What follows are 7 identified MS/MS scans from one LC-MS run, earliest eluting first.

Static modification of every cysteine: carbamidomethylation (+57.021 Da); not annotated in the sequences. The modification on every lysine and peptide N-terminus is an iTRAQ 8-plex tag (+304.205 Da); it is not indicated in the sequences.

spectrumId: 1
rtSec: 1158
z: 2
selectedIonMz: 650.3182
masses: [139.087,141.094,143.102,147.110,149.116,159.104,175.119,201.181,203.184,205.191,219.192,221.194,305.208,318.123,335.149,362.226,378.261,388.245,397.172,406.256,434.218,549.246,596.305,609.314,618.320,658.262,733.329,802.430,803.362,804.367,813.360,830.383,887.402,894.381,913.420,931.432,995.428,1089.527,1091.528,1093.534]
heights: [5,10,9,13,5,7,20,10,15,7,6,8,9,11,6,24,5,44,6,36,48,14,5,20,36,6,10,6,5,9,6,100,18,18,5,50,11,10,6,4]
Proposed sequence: TPM[Oxidation]TDVCR (99%)
Bonds covered: 5 of 7
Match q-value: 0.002
What each peak is:
m/z 175.119: y1
m/z 318.123: y2-NH3
m/z 335.149: y2
m/z 406.256: b1
m/z 434.218: y3
m/z 549.246: y4
m/z 618.320: prec-CH4SO++
m/z 733.329: y6-CH4SO
m/z 802.430: b5-CH4SO
m/z 830.383: y7-CH4SO
m/z 894.381: y7

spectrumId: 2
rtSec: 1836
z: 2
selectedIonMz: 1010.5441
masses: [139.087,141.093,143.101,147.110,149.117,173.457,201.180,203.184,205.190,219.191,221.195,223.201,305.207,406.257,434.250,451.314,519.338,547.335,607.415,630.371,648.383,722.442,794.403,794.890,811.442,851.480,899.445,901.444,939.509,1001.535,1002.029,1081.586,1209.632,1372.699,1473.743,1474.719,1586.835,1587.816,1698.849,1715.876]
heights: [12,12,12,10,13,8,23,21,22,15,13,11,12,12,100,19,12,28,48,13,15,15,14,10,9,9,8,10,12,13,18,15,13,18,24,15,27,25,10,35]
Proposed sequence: ELTYQTEEDRK (99%)
Bonds covered: 9 of 10
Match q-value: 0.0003
What each peak is:
m/z 406.257: a1
m/z 434.250: b1
m/z 451.314: y1
m/z 519.338: a2
m/z 547.335: b2
m/z 607.415: y2
m/z 630.371: b3-H2O
m/z 648.383: b3
m/z 722.442: y3
m/z 811.442: b4
m/z 851.480: y4
m/z 939.509: b5
m/z 1001.535: prec-H2O++
m/z 1002.029: prec-NH3++
m/z 1081.586: y6
m/z 1209.632: y7
m/z 1372.699: y8
m/z 1473.743: y9
m/z 1586.835: y10

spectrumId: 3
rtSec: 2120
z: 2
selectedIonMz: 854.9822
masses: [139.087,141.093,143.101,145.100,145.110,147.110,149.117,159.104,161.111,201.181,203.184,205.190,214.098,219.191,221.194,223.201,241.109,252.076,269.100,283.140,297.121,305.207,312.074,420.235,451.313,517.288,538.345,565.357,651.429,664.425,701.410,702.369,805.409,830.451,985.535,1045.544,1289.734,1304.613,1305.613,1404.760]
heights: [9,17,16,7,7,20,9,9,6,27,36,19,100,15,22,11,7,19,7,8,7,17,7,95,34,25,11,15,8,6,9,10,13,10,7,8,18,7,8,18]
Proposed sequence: DPGQVQELSK (99%)
Bonds covered: 6 of 9
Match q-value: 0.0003
What each peak is:
m/z 305.207: tag ion
m/z 420.235: b1
m/z 451.313: y1
m/z 517.288: b2
m/z 538.345: y2
m/z 651.429: y3
m/z 702.369: b4
m/z 1289.734: y9

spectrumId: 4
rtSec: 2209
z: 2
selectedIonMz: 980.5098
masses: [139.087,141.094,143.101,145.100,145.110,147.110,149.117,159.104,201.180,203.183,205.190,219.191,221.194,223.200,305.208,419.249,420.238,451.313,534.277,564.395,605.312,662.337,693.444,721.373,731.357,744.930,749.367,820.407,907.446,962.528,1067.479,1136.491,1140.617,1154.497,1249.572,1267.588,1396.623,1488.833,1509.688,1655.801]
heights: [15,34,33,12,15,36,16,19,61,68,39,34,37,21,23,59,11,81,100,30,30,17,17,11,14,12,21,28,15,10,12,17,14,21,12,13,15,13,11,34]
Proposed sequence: NDAGSASCSIELK (99%)
Bonds covered: 12 of 12
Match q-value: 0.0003
Taxon: Sus scrofa
What each peak is:
m/z 305.208: tag ion
m/z 419.249: b1
m/z 451.313: y1
m/z 534.277: b2
m/z 564.395: y2
m/z 605.312: b3
m/z 662.337: b4
m/z 693.444: y3
m/z 721.373: a5
m/z 731.357: b5-H2O
m/z 749.367: b5
m/z 820.407: b6
m/z 907.446: b7
m/z 1067.479: b8
m/z 1136.491: b9-H2O
m/z 1140.617: y7
m/z 1154.497: b9
m/z 1249.572: b10-H2O
m/z 1267.588: b10
m/z 1396.623: b11
m/z 1509.688: b12

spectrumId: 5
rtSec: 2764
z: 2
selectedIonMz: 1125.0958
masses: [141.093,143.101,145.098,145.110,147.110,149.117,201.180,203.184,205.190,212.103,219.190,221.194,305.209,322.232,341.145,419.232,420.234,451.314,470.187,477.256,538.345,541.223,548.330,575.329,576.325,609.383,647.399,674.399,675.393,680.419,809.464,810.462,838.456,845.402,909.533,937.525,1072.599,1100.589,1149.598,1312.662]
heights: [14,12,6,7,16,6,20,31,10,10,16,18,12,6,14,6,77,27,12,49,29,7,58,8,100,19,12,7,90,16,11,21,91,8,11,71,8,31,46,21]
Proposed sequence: DGVVYVYPNEEAASK (99%)
Bonds covered: 12 of 14
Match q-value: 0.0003
What each peak is:
m/z 212.103: int. PN
m/z 305.209: tag ion
m/z 341.145: int. PNE
m/z 420.234: b1
m/z 451.314: y1
m/z 470.187: int. PNEE
m/z 477.256: b2
m/z 538.345: y2
m/z 541.223: int. PNEEA
m/z 548.330: a3
m/z 576.325: b3
m/z 609.383: y3
m/z 647.399: a4
m/z 675.393: b4
m/z 680.419: y4
m/z 809.464: y5
m/z 810.462: a5
m/z 838.456: b5
m/z 909.533: a6
m/z 937.525: b6
m/z 1100.589: b7
m/z 1149.598: y8
m/z 1312.662: y9

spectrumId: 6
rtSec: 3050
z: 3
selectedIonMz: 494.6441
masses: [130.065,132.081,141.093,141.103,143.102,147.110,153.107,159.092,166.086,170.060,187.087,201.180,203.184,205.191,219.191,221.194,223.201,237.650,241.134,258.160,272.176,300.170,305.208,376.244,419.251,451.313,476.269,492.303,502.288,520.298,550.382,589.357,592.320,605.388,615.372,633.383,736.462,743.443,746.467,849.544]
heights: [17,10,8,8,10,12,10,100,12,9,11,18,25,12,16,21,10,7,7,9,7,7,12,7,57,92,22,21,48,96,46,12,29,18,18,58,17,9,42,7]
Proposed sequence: NTILWVK (99%)
Bonds covered: 6 of 6
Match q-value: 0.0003
What each peak is:
m/z 159.092: imm W
m/z 272.176: int. LW-CO
m/z 300.170: int. LW
m/z 305.208: tag ion
m/z 419.251: b1
m/z 451.313: y1
m/z 492.303: a2
m/z 502.288: b2-H2O
m/z 520.298: b2
m/z 550.382: y2
m/z 605.388: a3
m/z 615.372: b3-H2O
m/z 633.383: b3
m/z 736.462: y3
m/z 746.467: b4
m/z 849.544: y4

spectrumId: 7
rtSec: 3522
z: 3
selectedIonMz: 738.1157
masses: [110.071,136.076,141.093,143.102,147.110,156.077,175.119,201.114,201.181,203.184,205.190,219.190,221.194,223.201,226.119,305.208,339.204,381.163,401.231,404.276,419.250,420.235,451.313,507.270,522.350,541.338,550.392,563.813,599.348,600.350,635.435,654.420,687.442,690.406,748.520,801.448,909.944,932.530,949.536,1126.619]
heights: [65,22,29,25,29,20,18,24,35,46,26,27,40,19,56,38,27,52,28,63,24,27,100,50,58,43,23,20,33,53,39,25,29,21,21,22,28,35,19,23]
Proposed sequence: VHIM[Oxidation]PDIPQIILAK (99%)
Bonds covered: 10 of 13
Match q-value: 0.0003
What each peak is:
m/z 110.071: imm H
m/z 226.119: int. PQ
m/z 401.231: b4++
m/z 404.276: b1
m/z 451.313: y1
m/z 507.270: b6++
m/z 522.350: y2
m/z 541.338: b2
m/z 563.813: b7++
m/z 635.435: y3
m/z 654.420: b3
m/z 748.520: y4
m/z 801.448: b4
m/z 949.536: b6-CH4SO
m/z 1126.619: b7

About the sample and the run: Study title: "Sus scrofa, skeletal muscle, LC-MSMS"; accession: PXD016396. The sample was obtained from Sus scrofa domesticus. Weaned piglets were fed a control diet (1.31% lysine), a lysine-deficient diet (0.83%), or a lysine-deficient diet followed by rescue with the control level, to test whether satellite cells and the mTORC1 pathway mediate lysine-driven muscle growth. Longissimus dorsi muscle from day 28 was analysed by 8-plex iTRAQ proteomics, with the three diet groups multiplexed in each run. The sample: run type: fraction series; strain: Duroc x Landrace x Large White crossbred; material: longissimus dorsi skeletal muscle; multiplexed diets: control (1.31% lysine), lysine deficiency (0.83% lysine), lysine rescue, pooled reference; fraction: 8. Enzyme used for proteolysis: trypsin. Instrument = Orbitrap Fusion; fragmentation = HCD.